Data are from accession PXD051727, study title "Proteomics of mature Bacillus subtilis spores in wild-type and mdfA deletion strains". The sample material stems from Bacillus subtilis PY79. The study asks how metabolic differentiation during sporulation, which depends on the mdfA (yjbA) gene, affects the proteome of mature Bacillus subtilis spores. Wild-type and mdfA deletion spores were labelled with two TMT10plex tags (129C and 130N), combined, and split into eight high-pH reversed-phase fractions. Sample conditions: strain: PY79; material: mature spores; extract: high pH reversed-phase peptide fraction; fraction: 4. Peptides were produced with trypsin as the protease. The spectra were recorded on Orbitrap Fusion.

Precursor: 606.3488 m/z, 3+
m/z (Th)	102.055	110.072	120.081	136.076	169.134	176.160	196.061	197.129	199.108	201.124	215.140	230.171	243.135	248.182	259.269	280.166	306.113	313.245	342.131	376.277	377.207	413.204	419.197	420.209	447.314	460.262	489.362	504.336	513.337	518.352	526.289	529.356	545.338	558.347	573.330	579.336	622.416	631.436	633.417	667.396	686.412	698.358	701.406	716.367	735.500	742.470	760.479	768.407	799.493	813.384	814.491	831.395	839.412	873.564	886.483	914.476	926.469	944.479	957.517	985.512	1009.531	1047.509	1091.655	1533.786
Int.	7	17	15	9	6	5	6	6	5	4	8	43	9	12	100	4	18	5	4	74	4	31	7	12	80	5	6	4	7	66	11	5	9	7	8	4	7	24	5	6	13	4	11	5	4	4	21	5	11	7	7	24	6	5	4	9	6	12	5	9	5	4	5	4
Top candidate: TGM(+15.99)LPTVDIIELAAK(+229.16)
Conf.: firm
PTMs: oxidation on M3 and a TMT 6/10/11-plex tag on K15
Elemental formula: C78[13C]4H142N17[15N]O25S
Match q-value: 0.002
Source protein: Pyridoxine kinase (pdxK, P39610)
Measured neutral mass: 1816.025 Da
Order taken from the database: T1-M3, P5-V7
Assigned peaks: 102.06 = immonium E, 199.11 = PT internal, 201.12 = TV internal, 215.14 = IE-CO internal, 230.17 = intact tag, 243.14 = IE internal, 306.11 = b3, 376.28 = y1, 413.20 = PTVD internal, 419.20 = b4, 447.31 = y2, 518.35 = y3, 526.29 = PTVDI internal, 631.44 = y4, 698.36 = b7-H2O, 716.37 = b7, 742.47 = y5-H2O, 760.48 = y5, 813.38 = b8-H2O, 831.40 = b8, 873.56 = y6, 926.47 = b9-H2O, 944.48 = b9